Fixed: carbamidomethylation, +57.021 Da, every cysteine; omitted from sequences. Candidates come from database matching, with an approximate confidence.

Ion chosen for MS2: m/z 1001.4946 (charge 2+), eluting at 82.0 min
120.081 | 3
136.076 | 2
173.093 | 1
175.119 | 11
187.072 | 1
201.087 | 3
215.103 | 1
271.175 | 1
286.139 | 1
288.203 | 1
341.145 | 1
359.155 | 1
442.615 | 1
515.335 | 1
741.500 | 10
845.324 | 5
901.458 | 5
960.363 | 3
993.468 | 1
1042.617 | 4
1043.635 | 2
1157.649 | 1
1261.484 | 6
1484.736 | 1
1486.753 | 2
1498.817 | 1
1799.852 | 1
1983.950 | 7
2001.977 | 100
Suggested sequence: AEGTVYSDDVSDLLNLIR with a sodium ion in place of a proton (+21.982 Da) (unlocalised), 40%
Precursor neutral mass: 2000.975 Da
Ion assignments:
136.076	imm. Y
173.093	a(2)
175.119	y(1)
201.087	b(2)
271.175	y(2)-17
288.203	y(2)
341.145	b(4)-18
359.155	b(4)
515.335	y(4)
741.500	y(6)
845.324	b(8)
901.458	y(16)^2+
960.363	b(9)
1042.617	y(9)
1157.649	y(10)
1261.484	b(12)
2001.977	p

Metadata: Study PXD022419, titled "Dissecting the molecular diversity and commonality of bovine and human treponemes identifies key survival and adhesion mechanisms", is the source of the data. The sample: material: cell pellet. Digestion of the proteins employed trypsin. Acquisition instrument: Q Exactive.